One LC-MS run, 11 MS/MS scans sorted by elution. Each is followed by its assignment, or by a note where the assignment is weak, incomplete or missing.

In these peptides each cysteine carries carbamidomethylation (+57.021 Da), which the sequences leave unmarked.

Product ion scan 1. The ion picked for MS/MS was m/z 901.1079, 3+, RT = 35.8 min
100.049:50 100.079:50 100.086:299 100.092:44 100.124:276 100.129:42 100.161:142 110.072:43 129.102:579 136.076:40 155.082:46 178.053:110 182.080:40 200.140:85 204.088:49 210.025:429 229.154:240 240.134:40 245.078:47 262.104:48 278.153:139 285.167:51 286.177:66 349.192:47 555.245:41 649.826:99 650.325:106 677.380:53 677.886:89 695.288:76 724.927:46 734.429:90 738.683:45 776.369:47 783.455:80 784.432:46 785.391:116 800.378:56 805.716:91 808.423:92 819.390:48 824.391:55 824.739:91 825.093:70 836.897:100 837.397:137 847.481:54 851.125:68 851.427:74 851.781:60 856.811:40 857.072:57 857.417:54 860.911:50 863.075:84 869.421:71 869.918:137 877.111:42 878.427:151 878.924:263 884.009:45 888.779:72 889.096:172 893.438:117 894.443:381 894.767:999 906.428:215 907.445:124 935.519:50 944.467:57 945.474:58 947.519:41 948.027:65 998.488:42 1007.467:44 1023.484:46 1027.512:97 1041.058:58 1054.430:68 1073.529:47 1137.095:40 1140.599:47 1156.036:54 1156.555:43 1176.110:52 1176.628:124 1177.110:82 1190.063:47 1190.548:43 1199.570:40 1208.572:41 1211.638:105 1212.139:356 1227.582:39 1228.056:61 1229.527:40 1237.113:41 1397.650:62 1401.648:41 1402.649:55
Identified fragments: 229.15 -> y2 | 286.18 -> y3 | 944.47 -> y9 | 1401.65 -> y13 | 836.90 -> y15^2 | 805.72 -> y21^3 | 285.17 -> b2 | 1027.51 -> b8 | 649.83 -> b10^2 | 785.39 -> b12^2 | 878.43 -> b14^2 | 1199.57 -> y21-NH3^2 | 869.42 -> b14-H2O^2 | 869.92 -> b14-NH3^2 | 894.44 -> parent-H2O^3 | 894.77 -> parent-NH3^3 | 650.33 -> b10^2+i | 837.40 -> y15^2+i | 878.92 -> b14^2+i | 945.47 -> y9+i | 1402.65 -> y13+i
Shortlist:
* QRLQEEKDRDRDADQESNISGPL at M+2 (confidence 70%)

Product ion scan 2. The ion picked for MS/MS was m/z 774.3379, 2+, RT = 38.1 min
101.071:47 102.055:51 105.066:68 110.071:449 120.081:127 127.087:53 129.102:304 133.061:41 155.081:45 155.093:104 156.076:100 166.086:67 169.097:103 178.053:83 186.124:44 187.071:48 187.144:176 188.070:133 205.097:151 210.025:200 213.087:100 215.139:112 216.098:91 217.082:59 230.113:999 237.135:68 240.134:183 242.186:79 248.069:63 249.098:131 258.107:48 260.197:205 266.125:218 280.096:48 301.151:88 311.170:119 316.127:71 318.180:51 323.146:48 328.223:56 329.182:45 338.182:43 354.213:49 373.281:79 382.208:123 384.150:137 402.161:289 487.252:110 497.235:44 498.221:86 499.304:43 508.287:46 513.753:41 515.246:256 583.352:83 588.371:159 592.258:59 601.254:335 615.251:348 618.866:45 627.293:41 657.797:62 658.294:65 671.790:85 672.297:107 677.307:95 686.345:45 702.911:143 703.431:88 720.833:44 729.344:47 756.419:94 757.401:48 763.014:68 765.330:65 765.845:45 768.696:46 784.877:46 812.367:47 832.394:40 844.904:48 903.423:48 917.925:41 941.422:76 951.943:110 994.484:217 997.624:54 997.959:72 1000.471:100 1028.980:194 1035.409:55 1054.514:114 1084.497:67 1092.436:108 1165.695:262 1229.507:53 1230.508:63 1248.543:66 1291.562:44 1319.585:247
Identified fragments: 205.10 -> y1 | 318.18 -> y2 | 627.29 -> y5 | 248.07 -> b2 | 1035.41 -> b9 | 1092.44 -> b10 | 1229.51 -> b11 | 615.25 -> b11^2 | 671.79 -> b12^2 | 765.33 -> parent-NH3^2 | 101.07 -> imm Q | 102.06 -> imm E | 110.07 -> imm H | 672.30 -> b12^2+i | 1230.51 -> b11+i
Shortlist:
* SCTTEGRQDGHLW at M+1 (confidence 85%)

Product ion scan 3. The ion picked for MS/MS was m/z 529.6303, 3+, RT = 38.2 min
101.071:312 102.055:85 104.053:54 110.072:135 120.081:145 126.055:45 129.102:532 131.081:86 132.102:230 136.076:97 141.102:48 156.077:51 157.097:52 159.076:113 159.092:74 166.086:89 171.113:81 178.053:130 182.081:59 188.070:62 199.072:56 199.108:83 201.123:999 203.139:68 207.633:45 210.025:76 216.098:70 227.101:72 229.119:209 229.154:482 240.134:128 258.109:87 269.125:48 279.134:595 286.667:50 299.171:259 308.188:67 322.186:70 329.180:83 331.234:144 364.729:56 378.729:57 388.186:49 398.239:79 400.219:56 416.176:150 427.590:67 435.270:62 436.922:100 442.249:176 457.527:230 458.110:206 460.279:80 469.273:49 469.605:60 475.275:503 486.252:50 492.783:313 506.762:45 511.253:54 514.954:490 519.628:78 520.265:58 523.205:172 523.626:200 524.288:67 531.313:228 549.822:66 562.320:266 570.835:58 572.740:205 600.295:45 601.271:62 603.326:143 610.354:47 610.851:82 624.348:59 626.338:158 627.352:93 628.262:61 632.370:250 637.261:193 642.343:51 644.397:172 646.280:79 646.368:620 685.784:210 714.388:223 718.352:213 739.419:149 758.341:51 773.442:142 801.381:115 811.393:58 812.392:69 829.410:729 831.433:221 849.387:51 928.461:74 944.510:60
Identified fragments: 182.08 -> y1 | 279.13 -> y2 | 603.33 -> y5 | 718.35 -> y6 | 831.43 -> y7 | 207.63 -> b3^2 | 286.67 -> b5^2 | 322.19 -> b6^2 | 378.73 -> b7^2 | 435.27 -> b8^2 | 492.78 -> b9^2 | 570.84 -> b10^2 | 626.34 -> b6-NH3 | 739.42 -> b7-NH3 | 562.32 -> b10-NH3^2 | 610.35 -> b11-H2O^2 | 610.85 -> b11-NH3^2 | 646.37 -> b12-NH3^2 | 523.63 -> parent-H2O^3 | 136.08 -> imm Y
Shortlist:
* TRRASALIDRPAPY (confidence 99%)

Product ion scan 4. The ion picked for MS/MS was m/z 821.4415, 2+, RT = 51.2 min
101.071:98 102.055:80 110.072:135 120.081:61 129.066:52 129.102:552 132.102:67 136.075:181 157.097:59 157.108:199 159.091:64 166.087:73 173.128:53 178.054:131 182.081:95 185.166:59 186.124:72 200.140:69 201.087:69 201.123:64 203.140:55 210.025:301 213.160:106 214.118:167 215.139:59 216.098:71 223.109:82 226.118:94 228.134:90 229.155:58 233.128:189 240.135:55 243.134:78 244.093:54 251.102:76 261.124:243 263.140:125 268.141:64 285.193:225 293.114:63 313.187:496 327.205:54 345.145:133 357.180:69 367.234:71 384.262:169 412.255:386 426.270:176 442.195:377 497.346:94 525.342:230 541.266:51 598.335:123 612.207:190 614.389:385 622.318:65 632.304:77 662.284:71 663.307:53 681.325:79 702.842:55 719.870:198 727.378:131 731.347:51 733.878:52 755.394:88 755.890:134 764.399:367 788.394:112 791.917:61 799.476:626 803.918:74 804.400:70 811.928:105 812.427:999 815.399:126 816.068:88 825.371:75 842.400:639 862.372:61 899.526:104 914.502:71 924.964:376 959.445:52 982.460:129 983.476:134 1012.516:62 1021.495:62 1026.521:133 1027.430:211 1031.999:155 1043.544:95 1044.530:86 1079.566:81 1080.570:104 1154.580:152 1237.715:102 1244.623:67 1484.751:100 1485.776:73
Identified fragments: 132.10 -> y1 | 203.14 -> y2 | 799.48 -> y7 | 914.50 -> y8 | 1043.54 -> y9 | 622.32 -> y11^2 | 1484.75 -> y13 | 598.34 -> b5 | 727.38 -> b6 | 842.40 -> b7 | 1026.52 -> b9 | 1154.58 -> b10 | 719.87 -> b12^2 | 755.39 -> b13^2 | 733.88 -> y13-H2O^2 | 268.14 -> b2-NH3 | 825.37 -> b7-NH3 | 811.93 -> parent-H2O^2 | 812.43 -> parent-NH3^2 | 313.19 -> int(QLA) | 101.07 -> imm Q | 102.06 -> imm E | 755.89 -> b13^2+i
Shortlist:
* RQLAEEDLAQQRAL at M+1 (confidence 99%)

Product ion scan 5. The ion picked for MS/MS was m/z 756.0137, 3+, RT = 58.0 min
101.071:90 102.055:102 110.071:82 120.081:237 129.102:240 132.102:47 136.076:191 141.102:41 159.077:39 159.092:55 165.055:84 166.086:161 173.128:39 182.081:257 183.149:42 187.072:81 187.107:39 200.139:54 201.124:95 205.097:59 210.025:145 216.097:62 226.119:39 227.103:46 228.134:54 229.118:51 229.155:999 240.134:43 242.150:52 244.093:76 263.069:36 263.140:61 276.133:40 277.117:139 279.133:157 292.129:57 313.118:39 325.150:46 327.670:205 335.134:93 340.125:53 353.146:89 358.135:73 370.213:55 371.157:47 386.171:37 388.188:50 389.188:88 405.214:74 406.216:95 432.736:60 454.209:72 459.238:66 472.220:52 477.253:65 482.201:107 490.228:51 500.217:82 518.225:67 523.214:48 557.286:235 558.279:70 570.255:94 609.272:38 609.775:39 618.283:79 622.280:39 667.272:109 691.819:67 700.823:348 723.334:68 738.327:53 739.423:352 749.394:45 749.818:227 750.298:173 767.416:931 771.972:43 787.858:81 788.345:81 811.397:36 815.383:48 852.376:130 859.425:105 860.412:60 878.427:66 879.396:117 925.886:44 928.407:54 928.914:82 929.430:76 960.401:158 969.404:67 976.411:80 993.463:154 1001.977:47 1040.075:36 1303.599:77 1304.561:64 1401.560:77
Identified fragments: 132.10 -> y1 | 229.16 -> y2 | 228.13 -> b2 | 859.43 -> b8 | 609.27 -> b11^2 | 723.33 -> b13^2 | 787.86 -> b14^2 | 852.38 -> b15^2 | 925.89 -> b16^2 | 969.40 -> b17^2 | 960.40 -> b17-H2O^2 | 200.14 -> a2 | 102.06 -> imm E | 110.07 -> imm H | 609.78 -> b11^2+i
Shortlist:
* NISGHVNHPCTVEEEM[Oxidation]SVPL at M+1 (confidence 99%)

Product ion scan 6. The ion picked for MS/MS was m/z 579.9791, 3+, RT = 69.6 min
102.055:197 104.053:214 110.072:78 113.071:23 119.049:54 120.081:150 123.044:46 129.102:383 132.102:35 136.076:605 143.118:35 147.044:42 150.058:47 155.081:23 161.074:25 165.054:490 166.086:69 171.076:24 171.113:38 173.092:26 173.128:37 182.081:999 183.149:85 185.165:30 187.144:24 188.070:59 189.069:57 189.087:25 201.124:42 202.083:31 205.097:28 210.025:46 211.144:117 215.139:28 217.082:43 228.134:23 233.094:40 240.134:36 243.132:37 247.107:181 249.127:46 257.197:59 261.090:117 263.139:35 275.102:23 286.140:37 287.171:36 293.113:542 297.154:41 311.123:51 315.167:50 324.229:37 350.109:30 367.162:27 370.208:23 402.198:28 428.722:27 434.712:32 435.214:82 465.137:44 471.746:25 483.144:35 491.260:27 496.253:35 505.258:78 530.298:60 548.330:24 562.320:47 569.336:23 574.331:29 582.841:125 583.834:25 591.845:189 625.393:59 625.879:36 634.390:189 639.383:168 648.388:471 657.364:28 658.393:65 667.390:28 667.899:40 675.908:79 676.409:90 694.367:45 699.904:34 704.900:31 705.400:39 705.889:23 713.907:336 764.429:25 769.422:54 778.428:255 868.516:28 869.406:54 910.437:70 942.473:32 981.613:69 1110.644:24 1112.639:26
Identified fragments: 182.08 -> y1 | 311.12 -> y2 | 869.41 -> y8 | 257.20 -> b2 | 129.10 -> b2^2 | 530.30 -> b5 | 658.39 -> b6 | 981.61 -> b9 | 548.33 -> b11^2 | 591.85 -> b12^2 | 648.39 -> b13^2 | 713.91 -> b14^2 | 778.43 -> b15^2 | 293.11 -> y2-H2O | 582.84 -> b12-H2O^2 | 639.38 -> b13-H2O^2 | 704.90 -> b14-H2O^2 | 705.40 -> b14-NH3^2 | 769.42 -> b15-H2O^2 | 143.12 -> int(LG-CO) | 171.11 -> int(LG) | 173.13 -> int(SL-CO) | 183.15 -> int(PL-CO) | 201.12 -> int(SL) | 202.08 -> int(GGS) | 211.14 -> int(PL) | 228.13 -> int(LGG) | 233.09 -> int(ME-CO) | 261.09 -> int(ME) | 297.15 -> int(GEK-H2O) | 315.17 -> int(GEK) | 324.23 -> int(PLL) | 402.20 -> int(KSGE) | 102.06 -> imm E | 104.05 -> imm M | 136.08 -> imm Y
Shortlist:
* KKSGEKPLLGGSLMEY at M+1 (confidence 99%)

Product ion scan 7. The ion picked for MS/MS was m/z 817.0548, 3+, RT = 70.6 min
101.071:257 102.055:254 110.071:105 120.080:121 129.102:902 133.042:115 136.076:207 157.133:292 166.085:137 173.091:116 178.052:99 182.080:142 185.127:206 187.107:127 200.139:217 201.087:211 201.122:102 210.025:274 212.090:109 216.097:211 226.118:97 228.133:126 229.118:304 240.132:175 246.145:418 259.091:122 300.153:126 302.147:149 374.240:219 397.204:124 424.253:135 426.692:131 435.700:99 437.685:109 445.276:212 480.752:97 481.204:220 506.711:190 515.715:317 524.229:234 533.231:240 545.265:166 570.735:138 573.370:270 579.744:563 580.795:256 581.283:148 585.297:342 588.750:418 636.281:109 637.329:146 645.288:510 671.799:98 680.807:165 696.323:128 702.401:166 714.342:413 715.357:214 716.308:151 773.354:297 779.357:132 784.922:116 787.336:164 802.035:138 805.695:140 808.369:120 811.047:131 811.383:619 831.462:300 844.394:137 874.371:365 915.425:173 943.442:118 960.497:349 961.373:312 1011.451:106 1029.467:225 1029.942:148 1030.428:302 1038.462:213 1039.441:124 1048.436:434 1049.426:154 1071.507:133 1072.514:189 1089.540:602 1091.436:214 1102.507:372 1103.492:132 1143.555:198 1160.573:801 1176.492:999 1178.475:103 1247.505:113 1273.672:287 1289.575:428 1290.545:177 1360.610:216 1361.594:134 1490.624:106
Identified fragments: 246.15 -> y2 | 374.24 -> y3 | 445.28 -> y4 | 573.37 -> y5 | 831.46 -> y7 | 960.50 -> y8 | 480.75 -> y8^2 | 1089.54 -> y9 | 1160.57 -> y10 | 580.80 -> y10^2 | 1273.67 -> y11 | 637.33 -> y11^2 | 585.30 -> b5 | 714.34 -> b6 | 874.37 -> b7 | 437.69 -> b7^2 | 481.20 -> b8^2 | 1048.44 -> b9 | 1176.49 -> b10 | 588.75 -> b10^2 | 1289.58 -> b11 | 645.29 -> b11^2 | 1360.61 -> b12 | 680.81 -> b12^2 | 1038.46 -> b18^2 | 1102.51 -> b19^2 | 228.13 -> y2-H2O | 229.12 -> y2-NH3 | 1072.51 -> y9-NH3 | 1143.56 -> y10-NH3 | 696.32 -> b6-H2O | 1030.43 -> b9-H2O | 515.72 -> b9-H2O^2 | 579.74 -> b10-H2O^2 | 636.28 -> b11-H2O^2 | 671.80 -> b12-H2O^2 | 1029.47 -> b18-H2O^2 | 1029.94 -> b18-NH3^2 | 102.06 -> a1 | 811.05 -> parent-H2O^3 | 811.38 -> parent-NH3^3 | 157.13 -> int(IA-CO) | 173.09 -> int(AE-CO) | 185.13 -> int(IA) | 200.14 -> int(KA) | 201.09 -> int(AE) | 216.10 -> int(SQ) | 259.09 -> int(EE) | 101.07 -> imm Q | 133.04 -> imm C(cam)
Shortlist:
* EDRIAECSSQLAEEEEKAKNL (confidence 99%)

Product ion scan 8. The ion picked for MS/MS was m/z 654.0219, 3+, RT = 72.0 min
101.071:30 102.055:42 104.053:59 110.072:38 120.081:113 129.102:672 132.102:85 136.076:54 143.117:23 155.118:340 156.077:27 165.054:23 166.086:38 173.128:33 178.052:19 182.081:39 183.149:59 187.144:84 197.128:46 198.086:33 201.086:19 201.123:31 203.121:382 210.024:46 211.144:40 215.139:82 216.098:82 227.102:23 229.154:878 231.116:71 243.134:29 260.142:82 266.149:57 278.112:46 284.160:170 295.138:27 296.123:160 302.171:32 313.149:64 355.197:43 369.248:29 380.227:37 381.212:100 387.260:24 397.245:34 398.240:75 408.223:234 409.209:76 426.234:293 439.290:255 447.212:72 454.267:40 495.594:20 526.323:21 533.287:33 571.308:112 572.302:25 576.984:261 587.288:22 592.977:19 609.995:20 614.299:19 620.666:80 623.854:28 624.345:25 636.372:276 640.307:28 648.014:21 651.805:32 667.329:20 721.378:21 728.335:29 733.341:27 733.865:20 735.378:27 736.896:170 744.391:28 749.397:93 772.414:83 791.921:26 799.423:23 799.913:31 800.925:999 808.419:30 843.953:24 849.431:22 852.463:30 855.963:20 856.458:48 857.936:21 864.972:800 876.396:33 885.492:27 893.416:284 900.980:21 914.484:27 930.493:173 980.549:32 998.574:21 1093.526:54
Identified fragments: 132.10 -> y1 | 749.40 -> y6 | 623.85 -> y10^2 | 736.90 -> y12^2 | 772.41 -> y13^2 | 800.93 -> y14^2 | 864.97 -> y15^2 | 576.98 -> y15^3 | 930.49 -> y16^2 | 620.67 -> y16^3 | 231.12 -> b2 | 857.94 -> b15^2 | 914.48 -> b16^2 | 791.92 -> y14-H2O^2 | 855.96 -> y15-H2O^2 | 856.46 -> y15-NH3^2 | 426.23 -> b8-H2O^2 | 849.43 -> b15-NH3^2 | 203.12 -> a2 | 648.01 -> parent-NH3^3 | 284.16 -> int(STI-H2O) | 302.17 -> int(STI) | 102.06 -> imm E | 104.05 -> imm M
Shortlist:
* VMKGAPERILDRCSTIL at M+1 (confidence 99%)

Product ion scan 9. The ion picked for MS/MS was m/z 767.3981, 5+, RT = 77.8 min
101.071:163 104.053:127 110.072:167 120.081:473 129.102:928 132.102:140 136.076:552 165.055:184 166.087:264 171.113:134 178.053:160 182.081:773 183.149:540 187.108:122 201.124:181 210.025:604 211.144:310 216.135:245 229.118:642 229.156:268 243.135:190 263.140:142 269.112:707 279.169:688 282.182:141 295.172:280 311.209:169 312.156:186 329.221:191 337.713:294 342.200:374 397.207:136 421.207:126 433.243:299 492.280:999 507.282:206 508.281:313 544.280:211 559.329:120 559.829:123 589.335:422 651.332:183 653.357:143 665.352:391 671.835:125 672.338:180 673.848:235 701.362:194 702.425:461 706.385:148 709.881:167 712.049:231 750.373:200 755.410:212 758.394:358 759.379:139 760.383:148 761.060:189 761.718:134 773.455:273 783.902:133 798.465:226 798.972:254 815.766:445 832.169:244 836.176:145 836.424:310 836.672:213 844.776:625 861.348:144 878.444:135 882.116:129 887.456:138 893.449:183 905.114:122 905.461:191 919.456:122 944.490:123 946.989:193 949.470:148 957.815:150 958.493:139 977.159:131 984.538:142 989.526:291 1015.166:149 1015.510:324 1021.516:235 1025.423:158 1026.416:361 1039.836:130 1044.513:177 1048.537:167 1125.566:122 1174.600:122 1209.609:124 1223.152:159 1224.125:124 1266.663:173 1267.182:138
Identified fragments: 182.08 -> y1 | 269.11 -> y2 | 665.35 -> y6 | 673.85 -> y12^2 | 946.99 -> y17^2 | 712.05 -> y19^3 | 1174.60 -> y21^2 | 1223.15 -> y22^2 | 815.77 -> y22^3 | 1266.66 -> y23^2 | 844.78 -> y23^3 | 887.46 -> y24^3 | 1044.51 -> y29^3 | 216.14 -> b2 | 329.22 -> b3 | 492.28 -> b4 | 589.34 -> b5 | 295.17 -> b5^2 | 702.43 -> b6 | 773.46 -> b7 | 651.33 -> b12^2 | 1021.52 -> b19^2 | 311.21 -> b3-H2O | 783.90 -> b15-H2O^2 | 282.18 -> int(PIA) | 312.16 -> int(PVD) | 397.21 -> int(PIAN[Deamidated]) | 101.07 -> imm Q | 110.07 -> imm H | 136.08 -> imm Y
Shortlist:
* SKLYPIAN[Deamidated]GNNQSPVDIKTSETKHDTSLKPISVSY (confidence 60%)
* SKLYPIANGN[Deamidated]NQSPVDIKTSETKHDTSLKPISVSY (confidence 15%)
* SKLYPIANGNN[Deamidated]QSPVDIKTSETKHDTSLKPISVSY (confidence 15%)
Same sequence; the site is what is uncertain.

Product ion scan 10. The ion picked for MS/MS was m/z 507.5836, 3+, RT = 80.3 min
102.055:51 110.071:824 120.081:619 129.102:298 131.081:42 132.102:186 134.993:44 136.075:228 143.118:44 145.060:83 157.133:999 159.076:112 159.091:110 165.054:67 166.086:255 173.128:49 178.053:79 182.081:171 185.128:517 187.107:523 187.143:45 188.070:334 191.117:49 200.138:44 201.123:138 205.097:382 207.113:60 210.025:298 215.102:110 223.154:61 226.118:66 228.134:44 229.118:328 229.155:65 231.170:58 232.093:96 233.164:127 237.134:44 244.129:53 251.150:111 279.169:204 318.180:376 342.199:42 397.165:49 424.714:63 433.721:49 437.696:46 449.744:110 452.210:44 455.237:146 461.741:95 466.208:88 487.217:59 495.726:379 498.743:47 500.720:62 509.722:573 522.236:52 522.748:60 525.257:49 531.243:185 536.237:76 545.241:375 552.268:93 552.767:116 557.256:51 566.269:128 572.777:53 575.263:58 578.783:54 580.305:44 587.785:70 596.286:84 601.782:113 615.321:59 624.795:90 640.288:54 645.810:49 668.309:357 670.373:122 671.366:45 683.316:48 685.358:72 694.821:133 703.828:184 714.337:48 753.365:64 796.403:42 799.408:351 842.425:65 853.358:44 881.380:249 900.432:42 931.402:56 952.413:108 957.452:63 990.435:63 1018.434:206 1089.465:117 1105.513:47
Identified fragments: 205.10 -> y1 | 318.18 -> y2 | 455.24 -> y3 | 714.34 -> y5 | 842.43 -> y6 | 957.45 -> y7 | 552.77 -> y8^2 | 596.29 -> y9^2 | 624.80 -> y10^2 | 668.31 -> y11^2 | 703.83 -> y12^2 | 185.13 -> b2 | 601.78 -> b11^2 | 694.82 -> y12-H2O^2 | 157.13 -> a2 | 232.09 -> int(SGS) | 397.17 -> int(CVH) | 525.26 -> int(KCVH) | 110.07 -> imm H | 120.08 -> imm F | 159.09 -> imm W
Shortlist:
* LASGSFDKCVHIW at M+1 (confidence 99%)

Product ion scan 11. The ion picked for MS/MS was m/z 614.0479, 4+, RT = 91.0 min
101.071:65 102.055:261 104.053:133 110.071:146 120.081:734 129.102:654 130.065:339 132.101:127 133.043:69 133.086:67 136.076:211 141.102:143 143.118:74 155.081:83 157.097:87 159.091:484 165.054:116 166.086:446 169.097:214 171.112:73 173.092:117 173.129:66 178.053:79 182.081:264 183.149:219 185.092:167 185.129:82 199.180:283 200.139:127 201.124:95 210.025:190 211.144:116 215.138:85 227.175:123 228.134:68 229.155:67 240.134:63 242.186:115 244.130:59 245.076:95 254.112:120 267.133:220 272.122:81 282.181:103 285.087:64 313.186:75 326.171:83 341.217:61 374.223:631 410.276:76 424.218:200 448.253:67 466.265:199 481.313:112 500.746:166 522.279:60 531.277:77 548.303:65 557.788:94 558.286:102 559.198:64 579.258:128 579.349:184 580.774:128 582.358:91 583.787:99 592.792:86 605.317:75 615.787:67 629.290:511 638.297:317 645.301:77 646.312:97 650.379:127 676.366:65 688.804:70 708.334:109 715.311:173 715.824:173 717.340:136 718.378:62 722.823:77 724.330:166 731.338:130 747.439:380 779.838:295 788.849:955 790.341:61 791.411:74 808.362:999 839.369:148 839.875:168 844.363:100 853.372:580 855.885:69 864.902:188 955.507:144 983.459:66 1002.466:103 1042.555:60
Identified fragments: 166.09 -> y1 | 267.13 -> y2 | 466.27 -> y4 | 579.35 -> y5 | 747.44 -> y7 | 374.22 -> y7^2 | 558.29 -> b10^2 | 638.30 -> b11^2 | 731.34 -> b12^2 | 788.85 -> b13^2 | 853.37 -> b14^2 | 448.25 -> y4-H2O | 500.75 -> b9-H2O^2 | 629.29 -> b11-H2O^2 | 722.82 -> b12-NH3^2 | 779.84 -> b13-H2O^2 | 844.36 -> b14-H2O^2 | 102.06 -> a1 | 173.09 -> a2 | 141.10 -> int(PA-CO) | 169.10 -> int(PA) | 185.13 -> int(AI) | 200.14 -> int(KA) | 242.19 -> int(IK) | 245.08 -> int(DE) | 282.18 -> int(PAI) | 410.28 -> int(PAIK) | 481.31 -> int(PAIKA) | 559.20 -> int(PCWD) | 582.36 -> int(PAIKAT) | 120.08 -> imm F | 133.04 -> imm C(cam) | 159.09 -> imm W
Shortlist:
* EATDARRAFPCWDEPAIKATF at M+1 (confidence 99%)

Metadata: The sample comes from Homo sapiens. Conditions of this sample: material: prefrontal cortex, sarkosyl-insoluble filament extract; clinical group: FTLD-TDP type C; extract: sarkosyl-insoluble, chymotrypsin digest; fraction: 1. The digest was prepared with chymotrypsin. Spectra were recorded on Q Exactive Plus using HCD fragmentation.